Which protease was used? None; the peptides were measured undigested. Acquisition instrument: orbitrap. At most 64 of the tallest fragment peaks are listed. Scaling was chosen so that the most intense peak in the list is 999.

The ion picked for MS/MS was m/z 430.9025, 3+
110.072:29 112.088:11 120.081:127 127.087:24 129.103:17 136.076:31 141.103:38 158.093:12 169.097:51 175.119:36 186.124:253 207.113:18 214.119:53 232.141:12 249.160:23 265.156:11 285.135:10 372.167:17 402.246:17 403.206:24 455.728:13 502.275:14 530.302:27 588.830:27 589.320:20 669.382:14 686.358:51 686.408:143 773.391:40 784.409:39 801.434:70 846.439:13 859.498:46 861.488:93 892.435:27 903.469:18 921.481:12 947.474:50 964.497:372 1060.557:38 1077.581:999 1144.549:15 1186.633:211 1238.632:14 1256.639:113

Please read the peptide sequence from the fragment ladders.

The precursor is at m/z 430.9025, its charge is 3+, and its neutral mass is 1289.686 Da.

y series read C-terminus first; origin at water plus a proton (19.018):
y1 175.119: +156.101 = R
y2 232.141: +57.022 = G
y4 402.246: +170.105 = possibly A + V, or G + L/I
y5 530.302: +128.056 = Q
y6 686.408: +156.106 = R
y7 801.434: +115.026 = D
y8 964.497: +163.063 = Y
y9 1077.581: +113.084 = L/I
End of the y ladder to MH+: 213.11 = possibly G + R, or N + V

Together the steps give <213.11>LYDRQ<170.105>GR, with each open stretch written as its mass. I and L are not distinguished.

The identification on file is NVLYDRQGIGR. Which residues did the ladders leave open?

NV accounts for the 213.11 gap (calc. 213.111).
GI accounts for the 170.105 gap (calc. 170.106).
Total: 1289.684 Da calculated, 1289.686 Da from the precursor.

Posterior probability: 0.99
Identified fragments:
112.088  imm R-NH3
136.076  imm Y
158.093  y1-NH3
175.119  y1
186.124  a2
214.119  b2
232.141  y2
402.246  y4
530.302  y5
588.830  y10^2
669.382  y6-NH3
686.408  y6
784.409  y7-NH3
801.434  y7
947.474  y8-NH3
964.497  y8
1060.557  y9-NH3
1077.581  y9